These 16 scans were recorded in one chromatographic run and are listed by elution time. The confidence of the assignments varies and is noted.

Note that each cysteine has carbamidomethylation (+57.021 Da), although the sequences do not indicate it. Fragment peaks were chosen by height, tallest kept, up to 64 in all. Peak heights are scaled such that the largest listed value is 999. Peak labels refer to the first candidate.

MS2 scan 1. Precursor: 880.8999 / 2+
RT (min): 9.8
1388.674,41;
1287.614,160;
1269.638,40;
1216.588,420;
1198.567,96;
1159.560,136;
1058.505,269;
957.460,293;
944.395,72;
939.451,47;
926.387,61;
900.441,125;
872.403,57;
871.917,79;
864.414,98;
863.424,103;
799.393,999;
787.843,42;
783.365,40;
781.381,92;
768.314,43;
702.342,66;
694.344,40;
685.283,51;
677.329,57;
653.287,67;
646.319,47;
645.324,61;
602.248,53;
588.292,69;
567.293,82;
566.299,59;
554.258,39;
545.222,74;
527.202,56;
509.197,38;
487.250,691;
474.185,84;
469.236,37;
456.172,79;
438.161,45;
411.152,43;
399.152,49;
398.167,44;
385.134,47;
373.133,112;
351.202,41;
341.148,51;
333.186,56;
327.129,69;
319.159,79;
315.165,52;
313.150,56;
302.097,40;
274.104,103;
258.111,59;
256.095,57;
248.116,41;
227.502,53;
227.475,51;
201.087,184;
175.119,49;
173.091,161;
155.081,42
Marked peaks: 319.159 y3 +GDK | 487.250 y5 +PA | 588.292 y6 +T | 645.324 y7 +G | 702.342 y8 +G | 799.393 y9 +P | 900.441 y10 +T | 957.460 y11 +G | 1058.505 y12 +T | 1159.560 y13 +T | 1216.588 y14 +G | 1287.614 y15 +A | 1388.674 y16 +T | 201.087 b2 +AE | 258.111 b3 +G | 373.133 b4 +D | 474.185 b5 +T | 545.222 b6 +A | 602.248 b7 +G | 469.236 y5-H2O | 781.381 y9-H2O | 939.451 y11-H2O | 1198.567 y14-H2O | 456.172 b5-H2O | 527.202 b6-H2O | 685.283 b8-H2O | 944.395 b11-H2O | 173.091 a2 | 872.403 prec-NH3²⁺ | 155.081 internal PG | 256.095 internal GDT-H2O | 274.104 internal GDT | 302.097 internal EGD | 313.150 internal GTPG | 341.148 internal PAGD
Top candidate: AEGDTAGTTGTPGGTPAGDK 99%
Organism: Bos taurus; Stretches of unproven order: A1-E2, P16-A17, G18-K20

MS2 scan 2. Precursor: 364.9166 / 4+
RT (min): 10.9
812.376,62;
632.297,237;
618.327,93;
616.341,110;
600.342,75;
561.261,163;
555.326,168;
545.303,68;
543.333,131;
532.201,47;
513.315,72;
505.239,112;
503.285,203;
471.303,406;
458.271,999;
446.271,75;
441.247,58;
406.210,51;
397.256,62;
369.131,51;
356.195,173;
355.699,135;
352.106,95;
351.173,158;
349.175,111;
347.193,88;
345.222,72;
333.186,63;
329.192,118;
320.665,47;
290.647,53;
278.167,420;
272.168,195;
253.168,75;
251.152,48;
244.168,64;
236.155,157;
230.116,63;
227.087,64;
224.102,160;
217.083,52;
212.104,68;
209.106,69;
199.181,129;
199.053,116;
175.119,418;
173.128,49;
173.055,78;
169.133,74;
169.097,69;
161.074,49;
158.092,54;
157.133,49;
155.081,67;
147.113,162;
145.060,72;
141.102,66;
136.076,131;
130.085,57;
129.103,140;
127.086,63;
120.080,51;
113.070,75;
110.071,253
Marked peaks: 147.113 y1 +K | 406.210 y3 +CV | 320.665 y5²⁺ +PH | 349.175 y6²⁺ +G | 812.376 y7 +D | 369.131 b3 +CAH | 532.201 b4 +Y | 129.103 y1-H2O | 130.085 y1-NH3 | 110.071 imm. H | 136.076 imm. Y
Top candidate: CAHYIDGPHCVK 90%
Organism: Bos taurus; Stretches of unproven order: C1-H3, P8-H9, C10-V11

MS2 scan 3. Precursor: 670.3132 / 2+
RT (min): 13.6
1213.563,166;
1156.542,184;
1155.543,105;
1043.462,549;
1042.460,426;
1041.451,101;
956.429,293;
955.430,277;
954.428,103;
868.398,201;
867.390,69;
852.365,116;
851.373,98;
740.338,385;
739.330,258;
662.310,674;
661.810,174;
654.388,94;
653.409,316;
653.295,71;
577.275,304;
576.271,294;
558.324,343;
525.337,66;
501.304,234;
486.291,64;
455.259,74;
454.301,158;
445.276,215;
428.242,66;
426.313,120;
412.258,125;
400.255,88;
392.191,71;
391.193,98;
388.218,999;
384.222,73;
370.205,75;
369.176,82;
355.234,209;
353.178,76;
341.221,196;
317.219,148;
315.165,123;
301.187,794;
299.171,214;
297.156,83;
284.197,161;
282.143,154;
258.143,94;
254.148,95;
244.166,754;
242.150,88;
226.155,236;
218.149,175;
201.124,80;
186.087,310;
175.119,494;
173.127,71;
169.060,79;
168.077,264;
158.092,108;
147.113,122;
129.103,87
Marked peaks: 175.119 y1 +R | 391.193 y3 +TD | 576.271 y5 +GQ | 739.330 y6 +Y | 867.390 y7 +Q | 954.428 y8 +S | 1041.451 y9 +S | 186.087 b2 +QG | 299.171 b3 +L | 168.077 b2-H2O | 169.060 b2-NH3 | 282.143 b3-NH3 | 369.176 b4-NH3 | 158.092 a2 | 661.810 prec-NH3²⁺ | 258.143 internal GLS
Top candidate: QGLSSQYGQTDR 99%
Organism: Bos taurus; Stretches of unproven order: Q1-G2, G8-Q9, T10-D11

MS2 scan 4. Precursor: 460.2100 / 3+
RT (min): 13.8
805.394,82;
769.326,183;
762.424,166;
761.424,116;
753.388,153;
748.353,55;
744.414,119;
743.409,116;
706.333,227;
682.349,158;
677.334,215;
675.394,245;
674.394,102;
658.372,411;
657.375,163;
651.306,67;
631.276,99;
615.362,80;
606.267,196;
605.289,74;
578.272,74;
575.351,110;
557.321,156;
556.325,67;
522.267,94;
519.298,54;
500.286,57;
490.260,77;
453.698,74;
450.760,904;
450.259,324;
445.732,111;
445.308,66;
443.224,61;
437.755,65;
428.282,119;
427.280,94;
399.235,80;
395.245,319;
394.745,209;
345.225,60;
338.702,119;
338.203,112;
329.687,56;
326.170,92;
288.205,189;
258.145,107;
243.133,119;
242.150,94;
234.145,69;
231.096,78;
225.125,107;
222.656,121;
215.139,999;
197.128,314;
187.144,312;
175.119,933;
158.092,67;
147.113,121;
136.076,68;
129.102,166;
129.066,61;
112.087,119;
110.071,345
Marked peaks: 175.119 y1 +R | 606.267 y5 | 769.326 y6 +Y | 453.698 y7²⁺ +H | 158.092 a2 | 110.071 imm. H | 112.087 imm. R-NH3 | 136.076 imm. Y
Top candidate: QGLSSHYGQMDR 85%; else something else 15%
Organism: Bos taurus; Stretches of unproven order: Q1-S5, G8-D11

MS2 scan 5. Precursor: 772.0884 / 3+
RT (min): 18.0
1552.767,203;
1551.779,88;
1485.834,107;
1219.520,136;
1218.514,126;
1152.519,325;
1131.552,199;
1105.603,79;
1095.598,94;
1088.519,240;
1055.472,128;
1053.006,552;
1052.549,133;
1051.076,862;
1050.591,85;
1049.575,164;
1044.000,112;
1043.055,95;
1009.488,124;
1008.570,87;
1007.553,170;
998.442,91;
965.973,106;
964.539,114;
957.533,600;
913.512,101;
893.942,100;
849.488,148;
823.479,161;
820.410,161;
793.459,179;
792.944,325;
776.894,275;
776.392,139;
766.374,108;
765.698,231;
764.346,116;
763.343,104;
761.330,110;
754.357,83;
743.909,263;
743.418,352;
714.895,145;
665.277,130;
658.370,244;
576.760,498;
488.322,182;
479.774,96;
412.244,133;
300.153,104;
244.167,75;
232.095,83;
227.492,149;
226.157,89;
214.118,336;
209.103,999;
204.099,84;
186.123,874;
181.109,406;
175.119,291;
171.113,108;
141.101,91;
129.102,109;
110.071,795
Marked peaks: 175.119 y1 +R | 823.479 y8 | 412.244 y8²⁺ | 1049.575 y10 +PE | 714.895 y14²⁺ | 1485.834 y15 +G | 743.418 y15²⁺ | 792.944 y16²⁺ +V | 849.488 y17²⁺ +I | 913.512 y18²⁺ +Q | 1007.553 y20²⁺ +ST | 1051.076 y21²⁺ +S | 214.118 b2 +NV | 186.123 a2
Top candidate: NVSSTQIVGPGPKPEPPAKPASR 90%
Organism: Bos taurus; Stretches of unproven order: N1-V2, S4-T5, P10-K13, P14-E15, P16-S22

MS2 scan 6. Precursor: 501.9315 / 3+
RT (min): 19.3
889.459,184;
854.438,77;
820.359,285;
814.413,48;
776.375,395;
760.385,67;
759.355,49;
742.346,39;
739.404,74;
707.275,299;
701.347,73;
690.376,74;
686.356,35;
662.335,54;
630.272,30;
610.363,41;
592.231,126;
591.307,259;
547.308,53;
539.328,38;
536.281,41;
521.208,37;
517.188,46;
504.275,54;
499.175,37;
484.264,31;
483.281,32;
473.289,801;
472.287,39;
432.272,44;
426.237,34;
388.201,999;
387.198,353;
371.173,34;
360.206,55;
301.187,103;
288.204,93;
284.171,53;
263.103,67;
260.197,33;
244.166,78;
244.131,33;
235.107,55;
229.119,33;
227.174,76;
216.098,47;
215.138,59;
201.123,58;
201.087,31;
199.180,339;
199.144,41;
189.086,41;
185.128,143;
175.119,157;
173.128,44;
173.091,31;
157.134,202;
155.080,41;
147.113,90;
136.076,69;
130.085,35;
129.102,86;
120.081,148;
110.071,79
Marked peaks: 175.119 y1 +R | 288.204 y2 +I | 504.275 y4 +SE | 591.307 y5 +S | 690.376 y6 +V | 216.098 b2 +SQ | 686.356 b6 | 814.413 b7 +Q | 244.131 y4-NH3²⁺
Top candidate: SQDKLNQVSSEIR 90%
Organism: Bos taurus; Stretches of unproven order: S1-Q2, D3-N6, S10-E11

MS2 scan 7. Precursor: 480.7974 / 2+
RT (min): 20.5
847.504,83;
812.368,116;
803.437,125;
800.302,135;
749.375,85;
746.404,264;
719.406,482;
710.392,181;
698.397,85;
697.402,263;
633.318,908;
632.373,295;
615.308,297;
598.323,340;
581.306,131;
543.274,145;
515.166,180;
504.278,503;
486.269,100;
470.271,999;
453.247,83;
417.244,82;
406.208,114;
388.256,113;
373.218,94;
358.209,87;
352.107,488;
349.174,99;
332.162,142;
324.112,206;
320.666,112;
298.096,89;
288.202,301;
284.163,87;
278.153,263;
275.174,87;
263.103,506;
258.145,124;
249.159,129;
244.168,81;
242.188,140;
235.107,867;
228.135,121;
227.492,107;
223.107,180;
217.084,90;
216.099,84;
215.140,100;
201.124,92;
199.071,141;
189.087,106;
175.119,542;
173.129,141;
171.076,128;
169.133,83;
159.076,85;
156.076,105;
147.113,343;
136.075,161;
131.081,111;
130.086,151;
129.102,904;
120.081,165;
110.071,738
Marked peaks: 147.113 y1 +K | 275.174 y2 +Q | 388.256 y3 +L | 632.373 y5 +PF | 719.406 y6 +S | 847.504 y7 +K | 242.188 b2 +LK | 129.102 y1-H2O | 130.086 y1-NH3 | 258.145 y2-NH3 | 120.081 imm. F
Top candidate: LKSPFLQK 90%
Organism: Bos taurus; Stretches of unproven order: P4-F5

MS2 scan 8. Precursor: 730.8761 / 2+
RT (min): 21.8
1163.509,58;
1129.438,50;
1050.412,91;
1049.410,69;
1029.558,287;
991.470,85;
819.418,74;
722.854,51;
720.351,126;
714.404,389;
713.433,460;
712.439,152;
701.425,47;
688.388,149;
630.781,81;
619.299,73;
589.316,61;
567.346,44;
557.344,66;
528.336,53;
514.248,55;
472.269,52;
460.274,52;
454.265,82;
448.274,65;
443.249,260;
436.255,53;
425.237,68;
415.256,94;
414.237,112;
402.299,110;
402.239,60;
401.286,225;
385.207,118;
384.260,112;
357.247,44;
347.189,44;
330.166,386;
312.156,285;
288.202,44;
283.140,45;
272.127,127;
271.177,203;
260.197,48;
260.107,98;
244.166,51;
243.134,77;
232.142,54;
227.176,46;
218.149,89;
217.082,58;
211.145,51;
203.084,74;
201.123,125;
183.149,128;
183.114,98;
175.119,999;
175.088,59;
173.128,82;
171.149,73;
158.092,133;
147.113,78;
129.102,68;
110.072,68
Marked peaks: 147.113 y1 +K | 619.299 y6 | 720.351 y7 +T | 819.418 y8 +V | 1029.558 y10 +PL | 203.084 b2 +MA | 260.107 b3 +G | 129.102 y1-H2O | 175.088 a2
Top candidate: MAGATPLVTAGSQEK 90%
Organism: Bos taurus; Stretches of unproven order: M1-A2, A4-T5, P6-L7, A10-E14

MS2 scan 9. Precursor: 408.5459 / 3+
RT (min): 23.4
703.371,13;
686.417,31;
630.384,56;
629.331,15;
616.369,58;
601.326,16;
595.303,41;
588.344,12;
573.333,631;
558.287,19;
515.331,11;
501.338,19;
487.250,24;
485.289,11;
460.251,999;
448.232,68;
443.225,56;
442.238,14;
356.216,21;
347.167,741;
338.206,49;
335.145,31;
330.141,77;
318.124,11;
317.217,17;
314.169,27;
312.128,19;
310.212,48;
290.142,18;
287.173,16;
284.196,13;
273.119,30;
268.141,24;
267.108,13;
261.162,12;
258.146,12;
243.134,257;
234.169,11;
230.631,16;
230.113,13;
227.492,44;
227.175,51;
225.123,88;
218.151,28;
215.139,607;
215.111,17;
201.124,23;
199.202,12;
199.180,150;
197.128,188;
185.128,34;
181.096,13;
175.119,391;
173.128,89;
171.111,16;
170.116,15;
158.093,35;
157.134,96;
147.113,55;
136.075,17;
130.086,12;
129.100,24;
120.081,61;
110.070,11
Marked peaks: 175.119 y1 +R | 335.145 y2 +C | 448.232 y3 +L | 595.303 y4 +F | 258.146 b2 +KE | 487.250 b5 +TGA | 558.287 b6 +A | 629.331 b7 +A | 158.093 y1-NH3 | 318.124 y2-NH3 | 601.326 a7 | 120.081 imm. F
Top candidate: KETGAAAFLCR 90%
Organism: Bos taurus; Stretches of unproven order: K1-E2, T3-A5

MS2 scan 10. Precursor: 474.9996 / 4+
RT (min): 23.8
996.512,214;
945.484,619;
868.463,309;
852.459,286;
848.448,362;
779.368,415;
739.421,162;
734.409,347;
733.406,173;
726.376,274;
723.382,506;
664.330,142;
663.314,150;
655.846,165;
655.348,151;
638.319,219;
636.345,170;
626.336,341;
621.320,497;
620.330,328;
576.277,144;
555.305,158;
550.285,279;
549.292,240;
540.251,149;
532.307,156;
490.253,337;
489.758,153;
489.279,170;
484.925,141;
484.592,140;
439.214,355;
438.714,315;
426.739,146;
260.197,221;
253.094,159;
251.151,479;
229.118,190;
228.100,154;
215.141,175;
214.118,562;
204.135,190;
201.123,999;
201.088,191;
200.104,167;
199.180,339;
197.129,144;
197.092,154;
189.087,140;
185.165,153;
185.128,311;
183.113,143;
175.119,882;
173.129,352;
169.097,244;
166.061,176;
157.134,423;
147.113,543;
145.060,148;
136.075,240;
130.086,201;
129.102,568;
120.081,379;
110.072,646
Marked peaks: 147.113 y1 +K | 260.197 y2 +L | 852.459 y8 | 426.739 y8²⁺ | 621.320 y11²⁺ +HDH | 726.376 y13²⁺ +PL | 484.592 y13³⁺ | 145.060 b2 +SG | 129.102 y1-H2O | 130.086 y1-NH3 | 868.463 y16-NH3²⁺ | 228.100 b3-H2O | 110.072 imm. H | 484.925 y13³⁺ isotope
Top candidate: SGTSIPLHDHPGMHGILK 90%
Organism: Bos taurus; Stretches of unproven order: S1-G2, T3-I5, P6-L7, H8-H10, P11-I16

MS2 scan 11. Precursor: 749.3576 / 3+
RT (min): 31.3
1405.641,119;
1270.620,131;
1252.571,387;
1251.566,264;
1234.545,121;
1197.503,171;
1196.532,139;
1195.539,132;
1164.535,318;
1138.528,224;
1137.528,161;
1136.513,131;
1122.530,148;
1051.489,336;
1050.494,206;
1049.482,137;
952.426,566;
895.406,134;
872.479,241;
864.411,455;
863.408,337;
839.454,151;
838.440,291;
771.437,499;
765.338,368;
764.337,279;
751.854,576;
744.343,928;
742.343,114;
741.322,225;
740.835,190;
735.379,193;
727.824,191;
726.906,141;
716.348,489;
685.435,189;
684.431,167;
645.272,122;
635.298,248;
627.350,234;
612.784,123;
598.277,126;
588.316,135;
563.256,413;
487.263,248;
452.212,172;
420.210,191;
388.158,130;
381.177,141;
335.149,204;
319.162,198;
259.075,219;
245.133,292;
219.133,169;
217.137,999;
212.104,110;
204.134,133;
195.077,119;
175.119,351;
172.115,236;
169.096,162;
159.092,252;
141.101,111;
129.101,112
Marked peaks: 175.119 y1 +R | 487.263 y4 +PQS | 588.316 y5 +T | 735.379 y6 +F | 895.406 y7 +C | 952.426 y8 +G | 1051.489 y9 +V | 1122.530 y10 +A | 1251.566 y11 +E | 1405.641 y13 +PG | 751.854 y14²⁺ +P | 645.272 b6 | 744.343 b7 +V | 1195.539 b12 | 598.277 b12²⁺ | 1234.545 y11-NH3 | 716.348 a7 | 381.177 internal PPGE | 452.212 internal PPGEA | 1196.532 b12 isotope | 1252.571 y11 isotope
Top candidate: GRQDMGVPPGEAVGCFTPQSR 99%
Organism: Bos taurus; Stretches of unproven order: G1-G6, P9-G10, P18-S20

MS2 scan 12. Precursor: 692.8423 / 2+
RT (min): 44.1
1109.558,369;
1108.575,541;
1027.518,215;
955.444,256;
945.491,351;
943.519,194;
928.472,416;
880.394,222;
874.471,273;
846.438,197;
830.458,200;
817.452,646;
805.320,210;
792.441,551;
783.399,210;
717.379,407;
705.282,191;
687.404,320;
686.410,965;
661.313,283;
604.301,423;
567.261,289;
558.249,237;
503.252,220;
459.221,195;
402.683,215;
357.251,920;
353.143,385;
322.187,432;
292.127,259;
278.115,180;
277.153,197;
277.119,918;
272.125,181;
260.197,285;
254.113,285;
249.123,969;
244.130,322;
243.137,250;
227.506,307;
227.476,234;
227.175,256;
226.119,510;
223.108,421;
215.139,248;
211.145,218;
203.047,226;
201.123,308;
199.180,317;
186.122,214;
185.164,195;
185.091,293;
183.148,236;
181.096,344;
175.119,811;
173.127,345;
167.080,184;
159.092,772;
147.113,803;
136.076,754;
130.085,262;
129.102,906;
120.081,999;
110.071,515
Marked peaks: 147.113 y1 +K | 260.197 y2 +I | 357.251 y3 +P | 686.410 y6 +SLE | 817.452 y7 +M | 1108.575 y9 +YQ | 277.119 b2 +FE | 129.102 y1-H2O | 130.085 y1-NH3 | 928.472 y8-NH3 | 249.123 a2 | 120.081 imm. F | 136.076 imm. Y
Top candidate: FEYQMSLEPIK 99%
Organism: Bos taurus; Stretches of unproven order: F1-E2, Y3-Q4, S6-E8

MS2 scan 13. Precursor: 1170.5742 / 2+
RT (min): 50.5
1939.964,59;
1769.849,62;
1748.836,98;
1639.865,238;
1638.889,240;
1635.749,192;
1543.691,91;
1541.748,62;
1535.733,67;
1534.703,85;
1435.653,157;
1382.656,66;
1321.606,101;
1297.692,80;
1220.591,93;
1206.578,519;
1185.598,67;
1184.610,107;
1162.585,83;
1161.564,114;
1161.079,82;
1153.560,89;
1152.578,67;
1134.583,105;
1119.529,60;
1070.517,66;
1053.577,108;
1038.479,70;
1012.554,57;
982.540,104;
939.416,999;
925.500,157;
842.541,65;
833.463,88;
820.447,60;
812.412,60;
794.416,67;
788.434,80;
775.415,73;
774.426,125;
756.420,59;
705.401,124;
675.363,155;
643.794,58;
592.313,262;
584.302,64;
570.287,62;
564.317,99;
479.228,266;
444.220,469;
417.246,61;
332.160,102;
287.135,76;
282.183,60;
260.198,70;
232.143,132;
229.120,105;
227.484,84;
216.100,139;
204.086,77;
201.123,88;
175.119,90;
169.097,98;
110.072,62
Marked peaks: 175.119 y1 +R | 232.143 y2 +G | 444.220 y4 +PD | 939.416 y9 | 1038.479 y10 +V | 1206.578 y12 +PA | 1321.606 y13 +D | 1435.653 y14 +N | 1534.703 y15 +V | 1635.749 y16 +T | 1748.836 y17 +I | 282.183 b3 +IPA | 592.313 b5 +YF | 705.401 b6 +I | 1134.583 b10 | 788.434 b7-H2O | 564.317 a5 | 1161.564 prec-H2O²⁺ | 169.097 internal PA | 201.123 internal TV | 332.160 internal PAY | 479.228 internal PAYF
Top candidate: IPAYFITVNDPAVPPGEDPDGR 99%
Organism: Bos taurus; Stretches of unproven order: I1-A3, Y4-F5, P11-A12, P14-D18, P19-D20

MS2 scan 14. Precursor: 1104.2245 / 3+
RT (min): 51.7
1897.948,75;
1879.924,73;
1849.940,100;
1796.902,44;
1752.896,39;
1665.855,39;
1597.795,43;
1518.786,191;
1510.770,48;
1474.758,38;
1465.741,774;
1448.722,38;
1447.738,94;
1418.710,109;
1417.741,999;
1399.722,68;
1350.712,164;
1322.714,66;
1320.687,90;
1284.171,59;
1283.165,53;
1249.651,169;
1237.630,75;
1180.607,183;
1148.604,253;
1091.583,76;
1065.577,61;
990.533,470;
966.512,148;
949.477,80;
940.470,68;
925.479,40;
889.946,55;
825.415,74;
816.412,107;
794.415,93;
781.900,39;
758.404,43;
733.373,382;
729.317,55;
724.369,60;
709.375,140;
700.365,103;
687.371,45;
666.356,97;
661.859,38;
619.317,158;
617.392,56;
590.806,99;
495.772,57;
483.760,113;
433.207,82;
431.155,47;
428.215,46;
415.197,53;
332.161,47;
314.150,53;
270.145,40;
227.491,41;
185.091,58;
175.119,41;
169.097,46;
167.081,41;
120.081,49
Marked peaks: 687.371 y7 | 758.404 y8 +A | 1510.770 y15 | 1597.795 y16 +S | 1283.165 y26²⁺ | 1897.948 b19 | 949.477 b19²⁺ | 990.533 y20-NH3²⁺ | 431.155 b4-NH3 | 729.317 b7-NH3 | 1879.924 b19-H2O | 940.470 b19-H2O²⁺ | 120.081 imm. F
Top candidate: QGFDLNAPGGEIDASLKSPDIDVNVAGPDASLK 60%; else something else 40%

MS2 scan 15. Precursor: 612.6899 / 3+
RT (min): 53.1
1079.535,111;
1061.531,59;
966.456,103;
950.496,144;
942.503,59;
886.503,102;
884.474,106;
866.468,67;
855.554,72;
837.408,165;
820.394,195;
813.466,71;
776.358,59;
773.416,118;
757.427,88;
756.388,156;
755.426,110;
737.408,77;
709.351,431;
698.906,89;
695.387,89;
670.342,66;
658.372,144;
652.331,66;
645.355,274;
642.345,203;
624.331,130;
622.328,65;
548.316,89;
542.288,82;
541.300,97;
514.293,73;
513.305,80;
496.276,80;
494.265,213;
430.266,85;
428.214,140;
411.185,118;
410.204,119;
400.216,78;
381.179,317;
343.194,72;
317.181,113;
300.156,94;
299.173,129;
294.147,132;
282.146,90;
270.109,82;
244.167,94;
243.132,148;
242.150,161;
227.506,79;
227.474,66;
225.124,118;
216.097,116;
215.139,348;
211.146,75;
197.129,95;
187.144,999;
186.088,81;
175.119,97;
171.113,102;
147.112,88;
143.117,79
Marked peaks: 175.119 y1 +R | 548.316 y4 +PLY | 695.387 y5 +F | 698.906 y11²⁺ | 813.466 y14²⁺ +ASA | 211.146 b2 +LP
Top candidate: LPASAPILLQHFPLYR 90%
Organism: Bos taurus; Stretches of unproven order: L1-P2, A3-A5, P6-H11, P13-Y15

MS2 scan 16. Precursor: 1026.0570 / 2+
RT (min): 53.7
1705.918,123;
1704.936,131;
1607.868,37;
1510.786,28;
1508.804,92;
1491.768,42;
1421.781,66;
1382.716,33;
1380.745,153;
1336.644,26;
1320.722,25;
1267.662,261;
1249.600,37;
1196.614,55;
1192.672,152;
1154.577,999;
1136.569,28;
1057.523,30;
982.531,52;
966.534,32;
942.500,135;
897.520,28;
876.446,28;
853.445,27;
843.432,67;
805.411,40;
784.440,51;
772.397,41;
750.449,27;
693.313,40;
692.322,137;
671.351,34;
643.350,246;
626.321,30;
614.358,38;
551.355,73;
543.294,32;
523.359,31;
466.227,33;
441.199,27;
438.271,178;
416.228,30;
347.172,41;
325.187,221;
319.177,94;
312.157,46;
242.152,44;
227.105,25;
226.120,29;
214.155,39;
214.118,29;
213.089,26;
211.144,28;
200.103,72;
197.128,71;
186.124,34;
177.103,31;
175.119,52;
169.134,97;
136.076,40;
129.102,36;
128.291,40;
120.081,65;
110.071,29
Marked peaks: 175.119 y1 +R | 643.350 y7 | 772.397 y8 +E | 843.432 y9 +A | 942.500 y10 +V | 1057.523 y11 +D | 1154.577 y12 +P | 1267.662 y13 +L | 1380.745 y14 +L | 1508.804 y15 +Q | 1607.868 y16 +V | 1704.936 y17 +P | 200.103 b3 +AAG | 347.172 b4 +F | 543.294 b6 +PV | 671.351 b7 +Q | 784.440 b8 +L | 897.520 b9 +L | 626.321 y7-NH3 | 1136.569 y12-H2O | 1491.768 y15-NH3 | 319.177 a4 | 169.134 internal PV-CO | 197.128 internal PV | 211.144 internal LP | 213.089 internal PD | 214.155 internal QL-CO | 242.152 internal QL | 312.157 internal PDV | 325.187 internal PVQ | 438.271 internal PVQL | 551.355 internal PVQLL | 120.081 imm. F
Top candidate: AAGFPVQLLPDVAEPGSVAGR 90%
Stretches of unproven order: A1-G3, P15-G20

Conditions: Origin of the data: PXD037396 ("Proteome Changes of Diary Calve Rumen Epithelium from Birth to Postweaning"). The sample analysed here came from Bos taurus. Experimental condition: strain: Holstein; material: rumen epithelium. For digestion, trypsin was used. Instrument and fragmentation method: Q Exactive HF, HCD.